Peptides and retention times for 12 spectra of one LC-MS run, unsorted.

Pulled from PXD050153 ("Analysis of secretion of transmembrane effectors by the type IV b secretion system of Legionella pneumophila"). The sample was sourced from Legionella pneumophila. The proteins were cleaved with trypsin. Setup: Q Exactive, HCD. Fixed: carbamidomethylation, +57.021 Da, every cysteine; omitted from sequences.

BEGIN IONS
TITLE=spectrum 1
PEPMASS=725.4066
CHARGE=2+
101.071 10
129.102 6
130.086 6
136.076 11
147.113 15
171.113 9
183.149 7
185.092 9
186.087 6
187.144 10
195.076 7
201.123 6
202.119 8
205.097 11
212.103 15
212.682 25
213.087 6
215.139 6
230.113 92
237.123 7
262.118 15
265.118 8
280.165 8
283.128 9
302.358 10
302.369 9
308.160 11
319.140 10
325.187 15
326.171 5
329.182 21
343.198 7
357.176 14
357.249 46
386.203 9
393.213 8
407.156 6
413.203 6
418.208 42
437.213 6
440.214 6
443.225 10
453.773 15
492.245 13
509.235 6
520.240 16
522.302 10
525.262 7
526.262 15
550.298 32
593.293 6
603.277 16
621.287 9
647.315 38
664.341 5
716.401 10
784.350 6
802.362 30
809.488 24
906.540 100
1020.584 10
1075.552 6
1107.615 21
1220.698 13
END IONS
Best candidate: QTLSNPPQNIPIK
Estimated probability: 99%
Peak assignments: a1 101.071, y1-H2O 129.102, y1-NH3 130.086, y1 147.113, internal-TL-CO 187.144, internal-LS 201.123, a2 202.119, b2-H2O 212.103, b2-NH3 213.087, internal-TL 215.139, b2 230.113, b3-H2O 325.187, b3-NH3 326.171, b3 343.198, y3 357.249, b4-NH3 413.203, internal-NPPQ 437.213, y8 2+ 453.773, b5-H2O 526.262, internal-PPQNI 550.298, parent-H2O 2+ 716.401, y7 809.488, y8 906.540, y9 1020.584, b10-H2O 1075.552, y10 1107.615, y11 1220.698
Retention time: 23.0 min

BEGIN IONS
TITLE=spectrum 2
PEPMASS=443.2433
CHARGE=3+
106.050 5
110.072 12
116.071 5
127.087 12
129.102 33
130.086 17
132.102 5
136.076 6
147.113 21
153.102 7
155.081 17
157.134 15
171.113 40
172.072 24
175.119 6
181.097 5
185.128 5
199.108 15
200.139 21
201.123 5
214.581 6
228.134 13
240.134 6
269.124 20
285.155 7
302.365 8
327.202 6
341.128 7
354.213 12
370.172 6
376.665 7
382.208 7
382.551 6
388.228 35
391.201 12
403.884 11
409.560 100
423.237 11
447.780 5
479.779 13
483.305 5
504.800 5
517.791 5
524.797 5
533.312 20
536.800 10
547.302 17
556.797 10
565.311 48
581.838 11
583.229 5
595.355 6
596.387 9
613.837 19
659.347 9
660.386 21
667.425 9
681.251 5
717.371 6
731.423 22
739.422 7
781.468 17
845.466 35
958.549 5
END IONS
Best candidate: TPGNINAIRPM(ox)K
Estimated probability: 99%
Peak assignments: y1-H2O 129.102, y1-NH3 130.086, y1 147.113, a2 171.113, b2-H2O 181.097, b2 199.108, a3 228.134, internal-PGN 269.124, internal-GNI 285.155, y3-CH4SO 327.202, b4 370.172, internal-PGNI 382.208, y3 391.201, y11 3+ 409.560, y7 2+ 423.237, y8-CH4SO 2+ 447.780, y8 2+ 479.779, y4-CH4SO 483.305, y9-CH4SO 2+ 504.800, b10 2+ 517.791, y10-CH4SO 2+ 533.312, y9 2+ 536.800, y4 547.302, y10-NH3 2+ 556.797, y10 2+ 565.311, y11-CH4SO 2+ 581.838, y5-CH4SO 596.387, y11 2+ 613.837, y5 660.386, y6-CH4SO 667.425, y6 731.423, y7-CH4SO 781.468, y7 845.466, y8 958.549
Retention time: 14.2 min

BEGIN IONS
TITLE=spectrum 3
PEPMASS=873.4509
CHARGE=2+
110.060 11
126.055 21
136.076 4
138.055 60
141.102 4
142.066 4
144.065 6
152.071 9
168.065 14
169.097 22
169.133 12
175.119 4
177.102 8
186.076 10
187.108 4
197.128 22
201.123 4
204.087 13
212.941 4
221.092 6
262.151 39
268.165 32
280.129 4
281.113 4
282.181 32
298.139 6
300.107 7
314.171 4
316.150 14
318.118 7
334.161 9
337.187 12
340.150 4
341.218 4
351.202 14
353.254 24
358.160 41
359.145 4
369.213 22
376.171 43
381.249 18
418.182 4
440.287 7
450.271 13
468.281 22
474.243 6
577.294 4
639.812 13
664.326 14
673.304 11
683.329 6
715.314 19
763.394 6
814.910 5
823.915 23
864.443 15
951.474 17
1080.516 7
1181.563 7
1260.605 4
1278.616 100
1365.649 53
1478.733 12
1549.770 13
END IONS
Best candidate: VPALSPTESTVSSLDSR
Estimated probability: 99%
Peak assignments: internal-PA-CO 141.102, internal-PA 169.097, a2 169.133, y1 175.119, internal-VS 187.108, b2 197.128, internal-LS 201.123, y2 262.151, b3 268.165, internal-PAL 282.181, internal-SLD-H2O 298.139, internal-SLD 316.150, a4 353.254, internal-PALS 369.213, b4 381.249, a5 440.287, b5-H2O 450.271, b5 468.281, y5 577.294, y12 2+ 639.812, y6 664.326, y13 2+ 683.329, y7 763.394, y16-H2O 2+ 814.910, y16 2+ 823.915, y8 864.443, y9 951.474, y10 1080.516, y11 1181.563, y12-H2O 1260.605, y12 1278.616, y13 1365.649, y14 1478.733, y15 1549.770
Retention time: 28.1 min

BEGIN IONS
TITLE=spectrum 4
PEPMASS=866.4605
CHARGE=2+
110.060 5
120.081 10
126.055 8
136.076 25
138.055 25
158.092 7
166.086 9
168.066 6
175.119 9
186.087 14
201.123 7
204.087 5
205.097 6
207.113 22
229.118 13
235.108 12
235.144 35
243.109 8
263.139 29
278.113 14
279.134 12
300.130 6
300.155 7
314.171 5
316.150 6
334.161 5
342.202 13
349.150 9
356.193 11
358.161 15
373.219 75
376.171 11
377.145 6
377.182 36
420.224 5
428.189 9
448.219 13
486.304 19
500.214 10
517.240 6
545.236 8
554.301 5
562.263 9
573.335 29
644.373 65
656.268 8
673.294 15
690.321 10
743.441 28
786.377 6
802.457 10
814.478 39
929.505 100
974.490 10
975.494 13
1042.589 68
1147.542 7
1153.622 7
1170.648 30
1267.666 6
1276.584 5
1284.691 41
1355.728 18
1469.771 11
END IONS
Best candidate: VYNANQIDAVASLPTR
Estimated probability: 90%
Peak assignments: Y immonium 136.076, y1-NH3 158.092, y1 175.119, internal-NA 186.087, internal-SL 201.123, internal-ID 229.118, a2 235.144, internal-NQ 243.109, b2 263.139, internal-YN 278.113, internal-NAN 300.130, internal-IDA 300.155, internal-YNA 349.150, y3-NH3 356.193, y3 373.219, b3 377.182, a4 420.224, internal-NANQ 428.189, b4 448.219, y4 486.304, b5-NH3 545.236, b5 562.263, y5 573.335, y6 644.373, b6-NH3 673.294, b6 690.321, y7 743.441, b7-NH3 786.377, y8 814.478, y9 929.505, y10 1042.589, y11-NH3 1153.622, y11 1170.648, y12-NH3 1267.666, y12 1284.691, y13 1355.728, y14 1469.771
Retention time: 30.6 min

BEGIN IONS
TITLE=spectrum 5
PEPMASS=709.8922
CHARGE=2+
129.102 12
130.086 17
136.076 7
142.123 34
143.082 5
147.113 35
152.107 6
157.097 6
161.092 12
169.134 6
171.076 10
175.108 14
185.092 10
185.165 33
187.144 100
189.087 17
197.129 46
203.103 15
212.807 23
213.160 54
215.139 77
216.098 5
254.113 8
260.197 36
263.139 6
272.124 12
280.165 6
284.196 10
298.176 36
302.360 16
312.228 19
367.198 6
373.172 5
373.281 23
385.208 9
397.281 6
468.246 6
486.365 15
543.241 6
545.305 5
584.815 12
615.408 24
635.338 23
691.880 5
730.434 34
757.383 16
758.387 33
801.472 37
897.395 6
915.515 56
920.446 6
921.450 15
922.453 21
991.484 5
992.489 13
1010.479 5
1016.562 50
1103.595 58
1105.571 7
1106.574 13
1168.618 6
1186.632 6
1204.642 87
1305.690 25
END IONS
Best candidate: ITTSTNADELLLK
Estimated probability: 99%
Peak assignments: y1-H2O 129.102, y1-NH3 130.086, y1 147.113, internal-TS-CO 161.092, internal-TS-H2O 171.076, internal-TT-CO 175.108, internal-TT-H2O 185.092, a2 187.144, internal-TS 189.087, b2-H2O 197.129, internal-TT 203.103, b2 215.139, internal-TN 216.098, y2 260.197, b3-H2O 298.176, y3 373.281, b4-H2O 385.208, y4 486.365, y5 615.408, y6 730.434, y7 801.472, y8 915.515, y9 1016.562, y10 1103.595, y11-H2O 1186.632, y11 1204.642, y12 1305.690
Probable second peptide in the scan: VIVLAYPDQNGVK/2 at m/z 708.40, with b2 213.160, b3 312.228, y5 545.305, y7 757.383, y8 920.446, y9 991.484
Retention time: 29.4 min

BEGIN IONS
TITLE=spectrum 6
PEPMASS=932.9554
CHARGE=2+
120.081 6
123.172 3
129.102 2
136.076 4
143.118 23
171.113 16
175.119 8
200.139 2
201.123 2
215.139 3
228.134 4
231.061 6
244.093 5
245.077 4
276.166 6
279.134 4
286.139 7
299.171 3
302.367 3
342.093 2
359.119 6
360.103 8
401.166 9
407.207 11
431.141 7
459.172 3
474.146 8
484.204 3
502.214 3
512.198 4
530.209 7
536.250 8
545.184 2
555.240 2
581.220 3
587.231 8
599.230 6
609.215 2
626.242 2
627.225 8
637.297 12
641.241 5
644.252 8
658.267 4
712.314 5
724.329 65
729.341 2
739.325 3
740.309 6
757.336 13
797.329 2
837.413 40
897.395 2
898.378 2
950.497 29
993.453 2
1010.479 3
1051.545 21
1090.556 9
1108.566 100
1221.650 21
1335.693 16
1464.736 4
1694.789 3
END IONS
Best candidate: AVDDENLGTLISTEMTR
Estimated probability: 99%
Peak assignments: a2 143.118, b2 171.113, y1 175.119, internal-NL-CO 200.139, internal-IS 201.123, internal-TL 215.139, internal-NL 228.134, internal-DD 231.061, internal-EN 244.093, internal-DE 245.077, y2 276.166, b3 286.139, internal-DDE-H2O 342.093, internal-DEN 359.119, internal-DDE 360.103, b4 401.166, y3 407.207, internal-VDDE 459.172, internal-DDEN 474.146, a5 502.214, b5-H2O 512.198, b5 530.209, y4 536.250, b6-H2O 626.242, b6-NH3 627.225, y5 637.297, b6 644.252, y6 724.329, a7 729.341, b7-H2O 739.325, b7-NH3 740.309, b7 757.336, b8-NH3 797.329, y7 837.413, b9-H2O 897.395, b9-NH3 898.378, y8 950.497, b10-H2O 1010.479, y9 1051.545, y10-H2O 1090.556, y10 1108.566, y11 1221.650, y12 1335.693, y13 1464.736, y15 1694.789
Retention time: 42.7 min

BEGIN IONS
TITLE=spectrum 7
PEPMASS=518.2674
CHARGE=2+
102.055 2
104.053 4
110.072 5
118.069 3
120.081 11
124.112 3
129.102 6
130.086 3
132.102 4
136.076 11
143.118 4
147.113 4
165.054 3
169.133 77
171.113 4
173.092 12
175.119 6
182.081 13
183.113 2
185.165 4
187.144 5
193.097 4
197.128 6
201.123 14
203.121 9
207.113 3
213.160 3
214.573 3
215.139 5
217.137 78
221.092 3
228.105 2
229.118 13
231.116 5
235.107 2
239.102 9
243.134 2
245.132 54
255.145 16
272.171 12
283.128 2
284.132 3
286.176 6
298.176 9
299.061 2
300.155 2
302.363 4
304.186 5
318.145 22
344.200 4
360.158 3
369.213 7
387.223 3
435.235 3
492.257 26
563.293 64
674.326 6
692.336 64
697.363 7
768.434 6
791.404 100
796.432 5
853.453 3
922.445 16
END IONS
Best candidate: LMVEAGYPR
Estimated probability: 99%
Peak assignments: E immonium 102.055, M immonium 104.053, Y immonium 136.076, y1 175.119, internal-GY-CO 193.097, internal-VE-CO 201.123, internal-MV-CO 203.121, a2 217.137, internal-GY 221.092, internal-VE 229.118, internal-MV 231.116, b2 245.132, y2-NH3 255.145, y2 272.171, internal-VEA 300.155, internal-GYP 318.145, b3 344.200, internal-MVE 360.158, y3 435.235, y4 492.257, y5 563.293, y6-H2O 674.326, y6 692.336, y7 791.404, y8 922.445
Retention time: 21.6 min

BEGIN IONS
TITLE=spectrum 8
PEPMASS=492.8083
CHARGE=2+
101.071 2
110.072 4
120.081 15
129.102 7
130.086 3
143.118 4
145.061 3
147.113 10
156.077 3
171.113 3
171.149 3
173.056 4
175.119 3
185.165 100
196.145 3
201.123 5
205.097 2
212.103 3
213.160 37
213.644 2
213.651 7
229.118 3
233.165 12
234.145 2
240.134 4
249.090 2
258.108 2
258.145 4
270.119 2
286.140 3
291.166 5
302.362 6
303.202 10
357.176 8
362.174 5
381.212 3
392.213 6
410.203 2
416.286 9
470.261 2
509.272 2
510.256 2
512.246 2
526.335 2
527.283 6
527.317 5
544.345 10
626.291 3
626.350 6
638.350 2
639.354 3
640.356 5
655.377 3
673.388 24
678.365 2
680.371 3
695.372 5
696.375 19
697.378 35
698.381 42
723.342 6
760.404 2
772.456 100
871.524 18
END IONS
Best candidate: IVVEQLGVK
Estimated probability: 99%
Peak assignments: Q immonium 101.071, y1-H2O 129.102, y1-NH3 130.086, internal-LG-CO 143.118, y1 147.113, internal-LG 171.113, a2 185.165, internal-VE-CO 201.123, b2 213.160, internal-VE 229.118, internal-EQ 258.108, y3 303.202, internal-VEQ 357.176, y4 416.286, internal-VEQL 470.261, y5-NH3 527.317, y5 544.345, y6-H2O 655.377, y6 673.388, y7 772.456, y8 871.524
Retention time: 24.4 min

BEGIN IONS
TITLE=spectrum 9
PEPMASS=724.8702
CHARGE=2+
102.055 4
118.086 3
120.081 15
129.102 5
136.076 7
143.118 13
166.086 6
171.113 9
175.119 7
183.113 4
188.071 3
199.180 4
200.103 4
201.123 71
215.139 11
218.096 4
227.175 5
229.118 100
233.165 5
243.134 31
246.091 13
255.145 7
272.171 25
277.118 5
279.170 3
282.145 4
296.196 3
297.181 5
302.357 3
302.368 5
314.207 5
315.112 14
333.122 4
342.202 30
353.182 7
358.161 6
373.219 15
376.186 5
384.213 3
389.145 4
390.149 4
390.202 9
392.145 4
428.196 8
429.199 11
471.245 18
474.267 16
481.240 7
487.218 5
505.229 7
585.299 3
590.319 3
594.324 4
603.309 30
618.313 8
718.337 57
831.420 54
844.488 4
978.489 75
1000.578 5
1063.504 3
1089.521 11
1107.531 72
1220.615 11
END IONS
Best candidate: DLIEFIDETTPR
Estimated probability: 99%
Peak assignments: E immonium 102.055, F immonium 120.081, y1 175.119, internal-LI-CO 199.180, a2 201.123, internal-IE-CO 215.139, internal-LI 227.175, b2 229.118, internal-IE 243.134, y2-NH3 255.145, y2 272.171, internal-EF 277.118, a3 314.207, b3 342.202, internal-IDE 358.161, y3 373.219, internal-FID 376.186, internal-IEF 390.202, internal-ETTP 429.199, b4 471.245, y4 474.267, internal-EFID 505.229, y5-H2O 585.299, a5 590.319, y5 603.309, b5 618.313, y6 718.337, y7 831.420, y8 978.489, y9-H2O 1089.521, y9 1107.531, y10 1220.615
Retention time: 47.7 min

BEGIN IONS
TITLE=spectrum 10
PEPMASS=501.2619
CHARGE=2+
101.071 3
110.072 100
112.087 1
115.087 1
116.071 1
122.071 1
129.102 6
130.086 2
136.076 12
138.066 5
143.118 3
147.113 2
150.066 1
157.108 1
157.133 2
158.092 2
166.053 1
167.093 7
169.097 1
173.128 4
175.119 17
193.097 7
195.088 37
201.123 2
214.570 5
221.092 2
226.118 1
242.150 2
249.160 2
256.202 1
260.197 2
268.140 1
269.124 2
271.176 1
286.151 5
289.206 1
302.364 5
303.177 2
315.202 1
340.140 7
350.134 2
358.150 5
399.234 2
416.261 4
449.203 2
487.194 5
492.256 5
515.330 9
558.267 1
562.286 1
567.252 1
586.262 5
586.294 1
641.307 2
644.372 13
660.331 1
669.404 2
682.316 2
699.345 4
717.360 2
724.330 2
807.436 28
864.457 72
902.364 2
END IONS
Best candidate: HGYEVIQR
Estimated probability: 99%
Peak assignments: Q immonium 101.071, H immonium 110.072, R-NH3 immonium 112.087, Y immonium 136.076, y1-H2O 157.108, y1-NH3 158.092, a2 167.093, y1 175.119, internal-GY-CO 193.097, b2 195.088, internal-GY 221.092, internal-IQ 242.150, y2-NH3 286.151, y2 303.177, b3-H2O 340.140, internal-GYE 350.134, b3 358.150, y3-NH3 399.234, y3 416.261, internal-GYEV 449.203, b4 487.194, parent-H2O 2+ 492.256, y4 515.330, a5 558.267, b5 586.262, y5 644.372, b6 699.345, y6 807.436, y7 864.457
Retention time: 12.4 min

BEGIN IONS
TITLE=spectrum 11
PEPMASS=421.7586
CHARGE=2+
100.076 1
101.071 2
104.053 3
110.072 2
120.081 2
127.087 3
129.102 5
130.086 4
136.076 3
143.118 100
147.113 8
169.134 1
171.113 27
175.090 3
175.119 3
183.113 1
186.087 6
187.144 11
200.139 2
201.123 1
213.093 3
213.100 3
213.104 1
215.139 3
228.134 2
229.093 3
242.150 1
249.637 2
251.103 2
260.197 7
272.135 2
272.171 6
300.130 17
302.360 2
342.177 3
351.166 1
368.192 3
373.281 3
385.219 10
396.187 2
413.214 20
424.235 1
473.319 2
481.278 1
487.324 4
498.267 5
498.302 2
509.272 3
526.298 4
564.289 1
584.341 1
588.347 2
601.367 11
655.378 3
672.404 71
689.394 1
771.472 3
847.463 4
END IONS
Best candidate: AVANNIIK
Estimated probability: 99%
Peak assignments: y1-H2O 129.102, y1-NH3 130.086, a2 143.118, y1 147.113, b2 171.113, internal-AN 186.087, internal-NI-CO 200.139, internal-NI 228.134, internal-NN 229.093, b3 242.150, y2 260.197, internal-ANN 300.130, internal-NNI 342.177, y3 373.281, internal-ANNI 413.214, y4 487.324, y5-NH3 584.341, y5 601.367, y6-NH3 655.378, y6 672.404, y7 771.472
Retention time: 15.4 min

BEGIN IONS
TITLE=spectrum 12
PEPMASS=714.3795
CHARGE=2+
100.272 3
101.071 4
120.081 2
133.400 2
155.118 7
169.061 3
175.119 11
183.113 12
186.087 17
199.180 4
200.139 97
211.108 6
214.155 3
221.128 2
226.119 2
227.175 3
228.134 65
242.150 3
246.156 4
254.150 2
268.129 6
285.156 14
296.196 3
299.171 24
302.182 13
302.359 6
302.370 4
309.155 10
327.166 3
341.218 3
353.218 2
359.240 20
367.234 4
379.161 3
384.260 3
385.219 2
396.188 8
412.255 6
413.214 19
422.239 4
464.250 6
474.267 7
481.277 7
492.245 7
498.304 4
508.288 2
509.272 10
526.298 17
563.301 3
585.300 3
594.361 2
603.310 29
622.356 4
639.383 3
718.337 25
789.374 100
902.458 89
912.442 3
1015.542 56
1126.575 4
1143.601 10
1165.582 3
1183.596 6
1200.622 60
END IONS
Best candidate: NLGQLIADEDLAR
Estimated probability: 99%
Peak assignments: Q immonium 101.071, y1 175.119, internal-GQ 186.087, internal-LI-CO 199.180, a2 200.139, b2-NH3 211.108, internal-QL-CO 214.155, internal-LI 227.175, b2 228.134, internal-QL 242.150, y2 246.156, b3-NH3 268.129, b3 285.156, internal-LGQ 299.171, y3 359.240, a4 385.219, b4-NH3 396.188, internal-LGQL 412.255, b4 413.214, y4 474.267, a5 498.304, b5-H2O 508.288, b5-NH3 509.272, b5 526.298, y10-H2O 2+ 563.301, y5-H2O 585.300, y5 603.310, b6-NH3 622.356, b6 639.383, y6 718.337, y7 789.374, y8 902.458, y9 1015.542, y10-NH3 1126.575, y10 1143.601, b11-NH3 1165.582, y11-NH3 1183.596, y11 1200.622
Retention time: 36.5 min